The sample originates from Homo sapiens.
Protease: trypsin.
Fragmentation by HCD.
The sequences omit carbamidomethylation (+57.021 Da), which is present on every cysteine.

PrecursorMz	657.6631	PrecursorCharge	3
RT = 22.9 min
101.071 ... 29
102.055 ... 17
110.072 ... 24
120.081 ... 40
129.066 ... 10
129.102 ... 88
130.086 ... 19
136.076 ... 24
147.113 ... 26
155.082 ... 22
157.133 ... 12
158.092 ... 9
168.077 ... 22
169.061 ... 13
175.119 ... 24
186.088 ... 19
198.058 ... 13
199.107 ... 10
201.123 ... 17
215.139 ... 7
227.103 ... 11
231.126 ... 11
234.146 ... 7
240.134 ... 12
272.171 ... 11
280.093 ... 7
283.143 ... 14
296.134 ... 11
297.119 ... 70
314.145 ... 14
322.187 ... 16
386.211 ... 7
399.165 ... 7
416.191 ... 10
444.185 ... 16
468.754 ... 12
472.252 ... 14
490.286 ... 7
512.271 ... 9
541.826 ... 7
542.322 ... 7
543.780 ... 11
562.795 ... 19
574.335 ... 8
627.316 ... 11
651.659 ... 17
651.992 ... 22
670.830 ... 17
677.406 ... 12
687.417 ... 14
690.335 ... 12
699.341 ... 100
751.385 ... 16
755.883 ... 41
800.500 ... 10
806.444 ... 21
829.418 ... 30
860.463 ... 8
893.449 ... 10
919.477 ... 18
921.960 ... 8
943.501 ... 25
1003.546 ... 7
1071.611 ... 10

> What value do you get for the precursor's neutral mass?
In daltons, 1969.967, from (m/z − 1.00728) × 3.

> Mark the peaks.
175.119 (y1), 272.171 (y2), 386.211 (y4), 468.754 (y9^2+), 512.271 (y10^2+), 562.795 (y11^2+), 627.316 (y12^2+), 670.830 (y13^2+), 699.341 (y14^2+), 755.883 (y15^2+), 829.418 (y16^2+), 893.449 (y17^2+), 921.960 (y18^2+), 186.088 (b2), 314.145 (b3), 751.385 (y7-NH3), 919.477 (y9-NH3), 690.335 (y14-H2O^2+), 168.077 (b2-H2O), 169.061 (b2-NH3), 296.134 (b3-H2O), 297.119 (b3-NH3), 444.185 (b4-NH3), 101.071 (a1), 158.092 (a2), 651.659 (p-H2O^3+), 651.992 (p-NH3^3+), 155.082 (int. GP), 199.107 (int. PE-CO), 227.103 (int. PE), 102.055 (imm(E)), 120.081 (imm(F))

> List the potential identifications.
QGQFLGSETSPAPERGGPR, 0.99